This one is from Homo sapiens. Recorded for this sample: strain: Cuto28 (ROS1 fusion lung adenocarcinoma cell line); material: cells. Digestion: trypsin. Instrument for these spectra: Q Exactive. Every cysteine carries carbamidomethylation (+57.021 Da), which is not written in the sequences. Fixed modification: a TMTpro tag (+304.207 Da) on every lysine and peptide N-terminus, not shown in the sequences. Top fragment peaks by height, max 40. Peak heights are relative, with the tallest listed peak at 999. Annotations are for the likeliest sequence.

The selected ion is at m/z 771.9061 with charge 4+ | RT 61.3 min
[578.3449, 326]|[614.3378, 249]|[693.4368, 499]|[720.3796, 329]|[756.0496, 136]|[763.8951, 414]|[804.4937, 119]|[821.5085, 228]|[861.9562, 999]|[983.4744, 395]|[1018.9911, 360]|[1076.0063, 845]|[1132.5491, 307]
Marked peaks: 578.3449 is b3, 614.3378 is b9(2+), 693.4368 is y3, 720.3796 is b11(2+), 763.8951 is b12(2+), 821.5085 is y4, 861.9562 is b14(2+), 983.4744 is b15(2+), 1018.9911 is b16(2+), 1076.0063 is b17(2+), 1132.5491 is b18(2+)
Likeliest peptide: ATTPPNQGRPDSPVY[+79.9663]ANLQELK
Conf.: 90%
Modified residues: phosphorylation on Y15 | Calculated mass: 3083.5938 Da | Precursor mass error: +0.5 ppm | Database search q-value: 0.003 | Protein match: Rho GTPase-activating protein 12 (ARHGAP12, Q8IWW6) | Protein positions: 229-250 | Protein's organism: Homo sapiens | Precursor neutral mass: 3083.595 Da